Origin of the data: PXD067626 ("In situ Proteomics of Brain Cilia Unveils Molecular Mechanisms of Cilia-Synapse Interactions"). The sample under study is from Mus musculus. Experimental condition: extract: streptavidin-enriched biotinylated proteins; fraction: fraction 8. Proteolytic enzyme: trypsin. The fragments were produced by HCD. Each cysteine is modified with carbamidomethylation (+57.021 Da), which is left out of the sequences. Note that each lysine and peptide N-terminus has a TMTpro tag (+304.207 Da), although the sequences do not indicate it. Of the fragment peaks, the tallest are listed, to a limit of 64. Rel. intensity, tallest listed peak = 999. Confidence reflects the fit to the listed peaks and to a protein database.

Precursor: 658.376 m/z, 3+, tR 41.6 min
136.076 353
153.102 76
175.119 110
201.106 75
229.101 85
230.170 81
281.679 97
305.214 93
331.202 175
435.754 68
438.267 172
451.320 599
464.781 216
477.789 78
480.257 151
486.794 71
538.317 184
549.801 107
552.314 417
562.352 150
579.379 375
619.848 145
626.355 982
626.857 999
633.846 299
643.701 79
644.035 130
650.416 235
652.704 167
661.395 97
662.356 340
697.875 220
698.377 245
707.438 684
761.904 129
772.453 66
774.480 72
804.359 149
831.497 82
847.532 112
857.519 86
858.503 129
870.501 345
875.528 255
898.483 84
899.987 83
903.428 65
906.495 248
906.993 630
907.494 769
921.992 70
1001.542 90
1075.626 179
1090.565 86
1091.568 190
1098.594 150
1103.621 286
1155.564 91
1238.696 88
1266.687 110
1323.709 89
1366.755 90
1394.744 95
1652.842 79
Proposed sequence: RAEITPMYGAQK
Confidence: 0.99
PTMs: only the fixed ones; Formula: C75[13C]14H147N19[15N]4O24S; Backbone bonds with an ion: 9 of 11; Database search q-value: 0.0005; Taxon: Mus musculus; Order not shown by the fragments: R1-E3
Annotation:
136.076 353 Y immonium
153.102 76 unknown
175.119 110 unknown
201.106 75 int. PM-CO
229.101 85 int. PM
230.170 81 unknown
281.679 97 y2-NH3(2+)
305.214 93 tag ion
331.202 175 b3(2+)
435.754 68 y5(2+)
438.267 172 b5(2+)
451.320 599 y1
464.781 216 unknown
477.789 78 b6-H2O(2+)
480.257 151 unknown
486.794 71 b6(2+)
538.317 184 unknown
549.801 107 y7(2+)
552.314 417 b7(2+)
562.352 150 y2-NH3
579.379 375 y2
619.848 145 unknown
626.355 982 unknown
626.857 999 unknown
633.846 299 b8(2+)
643.701 79 unknown
644.035 130 unknown
650.416 235 y3
652.704 167 prec-NH3(3+)
661.395 97 b3
662.356 340 b9(2+)
697.875 220 b10(2+)
698.377 245 b10(2+) 13C
707.438 684 y4
761.904 129 b11(2+)
772.453 66 unknown
774.480 72 b4
804.359 149 unknown
831.497 82 unknown
847.532 112 a5
857.519 86 b5-H2O
858.503 129 b5-NH3
870.501 345 y5
875.528 255 b5
898.483 84 unknown
899.987 83 unknown
903.428 65 unknown
906.495 248 unknown
906.993 630 unknown
907.494 769 unknown
921.992 70 unknown
1001.542 90 y6
1075.626 179 a7
1090.565 86 unknown
1091.568 190 unknown
1098.594 150 y7
1103.621 286 b7
1155.564 91 unknown
1238.696 88 a8
1266.687 110 b8
1323.709 89 b9
1366.755 90 a10
1394.744 95 b10
1652.842 79 unknown